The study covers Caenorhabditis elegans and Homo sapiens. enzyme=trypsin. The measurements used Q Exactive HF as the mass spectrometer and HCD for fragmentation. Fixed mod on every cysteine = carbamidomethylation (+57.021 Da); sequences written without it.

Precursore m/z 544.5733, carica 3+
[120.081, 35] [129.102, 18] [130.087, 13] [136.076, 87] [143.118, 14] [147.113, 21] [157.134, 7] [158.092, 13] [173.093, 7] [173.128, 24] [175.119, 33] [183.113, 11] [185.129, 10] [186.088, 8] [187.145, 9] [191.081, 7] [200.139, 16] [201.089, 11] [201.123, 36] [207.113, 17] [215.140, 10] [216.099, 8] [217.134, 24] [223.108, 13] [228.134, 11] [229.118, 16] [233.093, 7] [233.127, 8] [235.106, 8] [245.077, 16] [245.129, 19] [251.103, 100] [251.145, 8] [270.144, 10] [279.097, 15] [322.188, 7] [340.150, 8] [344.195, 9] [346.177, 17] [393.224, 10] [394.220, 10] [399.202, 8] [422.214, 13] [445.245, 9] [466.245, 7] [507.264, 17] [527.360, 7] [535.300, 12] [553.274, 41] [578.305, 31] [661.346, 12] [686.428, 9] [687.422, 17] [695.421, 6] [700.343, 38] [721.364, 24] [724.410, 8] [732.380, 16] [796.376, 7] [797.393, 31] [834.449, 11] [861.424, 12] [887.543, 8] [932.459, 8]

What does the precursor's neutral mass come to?
The m/z less the proton mass (1.00728), all multiplied by 3, is 1630.698 Da.

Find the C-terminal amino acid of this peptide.
Arginine, written R.

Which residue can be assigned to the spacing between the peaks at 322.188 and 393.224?
Measured gap 71.036 versus residue mass 71.037: a match to alanine (A).

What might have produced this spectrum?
{"DYEDLAEAM[+15.9949]ANAFR": "99%"}

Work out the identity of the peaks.
120.081 → immonium F
136.076 → immonium Y
158.092 → y1-17
175.119 → y1
251.103 → a2
279.097 → b2
322.188 → y2
393.224 → y3
507.264 → y4
578.305 → y5
661.346 → y6-64
732.380 → y7-64
796.376 → y7
861.424 → y8-64
932.459 → y9-64

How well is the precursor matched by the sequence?
The theoretical value, m/z 544.5717, yields a relative error of +2.9 ppm.

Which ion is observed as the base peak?
At m/z 251.103 the ion is a2, which denotes the first 2 residues (DY), charge 1+, minus CO.

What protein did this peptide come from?
V-type proton ATPase catalytic subunit A (vha-13, Q9XW92, Caenorhabditis elegans), residues 589 to 602.